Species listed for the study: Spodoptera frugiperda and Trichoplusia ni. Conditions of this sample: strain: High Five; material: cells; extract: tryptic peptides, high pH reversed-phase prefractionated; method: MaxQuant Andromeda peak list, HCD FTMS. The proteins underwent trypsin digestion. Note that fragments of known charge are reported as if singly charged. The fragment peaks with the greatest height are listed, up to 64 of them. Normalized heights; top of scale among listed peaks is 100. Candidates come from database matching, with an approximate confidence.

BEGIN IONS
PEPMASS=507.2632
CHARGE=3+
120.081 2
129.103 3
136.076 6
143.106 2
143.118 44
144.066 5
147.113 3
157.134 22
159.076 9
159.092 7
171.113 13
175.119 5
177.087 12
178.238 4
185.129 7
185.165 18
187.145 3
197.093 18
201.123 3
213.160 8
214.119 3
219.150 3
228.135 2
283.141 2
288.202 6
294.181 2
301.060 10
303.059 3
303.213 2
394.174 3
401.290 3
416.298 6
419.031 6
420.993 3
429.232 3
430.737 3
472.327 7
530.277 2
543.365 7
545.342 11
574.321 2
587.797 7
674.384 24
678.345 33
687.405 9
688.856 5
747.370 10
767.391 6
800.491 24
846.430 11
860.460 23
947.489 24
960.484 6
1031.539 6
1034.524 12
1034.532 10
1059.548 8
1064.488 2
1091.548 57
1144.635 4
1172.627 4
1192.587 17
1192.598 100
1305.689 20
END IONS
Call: [+42.0106]-TAITGSSWEELRK
Match confidence: 0.99
Lower-ranked matches: none close
Mods: acetylation on the N-terminus
Formula: C66H106N18O23
Calculated mass: 1518.7678 Da
Error: -0.0 ppm
Share of listed intensity explained: 57%
Backbone bonds with an ion: 12 of 12
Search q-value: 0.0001
Source protein: Golgi SNAP receptor complex member 1 (LOC113503049, A0A7E5WIV8)
Residues: 2-14
Species: Trichoplusia ni
Residues the ladder does not order: none
Fragment ions: 1192.60 [y10], 1091.55 [y9], 678.35 [b12-H2O++], 674.38 [y5], 947.49 [y7], 860.46 [y6], 157.13 [AI-CO internal], 1305.69 [y11], 197.09 [b2-H2O], 1034.52 [y8], 545.34 [y4], 159.08 [TG internal], 159.09 [immonium W], 587.80 [y10-H2O++], 185.13 [AI internal], 416.30 [y3], 144.07 [b1], 688.86 [y12++], 129.10 [y1-H2O], 430.74 [y6++], 147.11 [y1], 429.23 [b4], 303.21 [y2]